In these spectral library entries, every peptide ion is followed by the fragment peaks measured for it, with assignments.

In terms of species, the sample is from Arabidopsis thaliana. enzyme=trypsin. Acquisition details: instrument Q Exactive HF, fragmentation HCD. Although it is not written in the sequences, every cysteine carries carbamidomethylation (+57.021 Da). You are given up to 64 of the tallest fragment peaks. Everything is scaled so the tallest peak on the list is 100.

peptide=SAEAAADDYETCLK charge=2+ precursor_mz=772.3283
101.072: 11;
102.055: 18 (imm. E);
110.072: 14;
129.102: 58 (y1-H2O);
130.087: 15 (y1-NH3);
131.082: 45 (a2);
136.076: 45 (imm. Y);
147.113: 45 (y1);
159.076: 87 (b2);
173.969: 11;
184.232: 11;
185.949: 12;
201.087: 29 (AE internal);
201.122: 12;
209.717: 28;
209.746: 100;
209.766: 44;
227.102: 16;
258.145: 15;
272.125: 15 (AEA internal);
276.157: 16;
284.127: 16;
288.119: 78 (b3);
300.170: 13;
301.944: 20;
301.978: 22;
340.189: 16;
341.147: 21 (b4-H2O);
349.181: 12;
359.157: 57 (b4);
412.185: 14 (b5-H2O);
430.198: 37 (b5);
521.273: 22 (y4);
546.198: 15;
576.227: 16;
803.404: 13;
928.417: 26 (y7);
1043.434: 63 (y8);
1114.475: 88 (y9);
1185.506: 57 (y10);
1256.518: 20
Match confidence: very high

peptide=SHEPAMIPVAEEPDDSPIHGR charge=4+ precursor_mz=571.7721
102.055: 12 (imm. E);
110.072: 25 (imm. H);
120.081: 19;
129.102: 20;
130.066: 15;
130.087: 10;
132.081: 5;
136.076: 100;
147.113: 17;
159.091: 36;
169.134: 39;
170.060: 8;
171.113: 10;
175.119: 11 (y1);
197.129: 21;
201.087: 12;
202.086: 9;
208.927: 14;
208.952: 13;
213.088: 7;
225.098: 12 (b2);
227.103: 9;
232.140: 15 (y2);
246.181: 9;
265.118: 47;
268.166: 12 (PVA internal);
285.086: 8;
293.112: 27;
354.140: 31 (b3);
369.202: 15 (y3);
397.207: 12 (PVAE internal);
423.717: 4;
483.182: 9;
485.208: 10;
497.240: 27 (y9++);
506.912: 11 (y14+++);
507.249: 13 (y14+++ isotope);
522.231: 14 (b5);
526.250: 13 (PVAEE internal);
550.597: 5;
566.255: 11;
566.581: 4;
568.287: 12;
579.334: 13 (y5);
632.284: 13;
642.784: 5;
653.272: 44 (b6);
661.805: 10 (y12++);
666.367: 12 (y6);
706.833: 9;
745.369: 12;
759.860: 10 (y14++);
760.373: 5;
764.347: 8;
764.851: 8;
766.355: 24 (b7);
844.424: 5;
848.427: 26;
849.438: 45;
906.454: 15;
977.468: 12;
978.471: 16;
993.475: 29 (y9);
1322.596: 5 (y12)
Match confidence: very high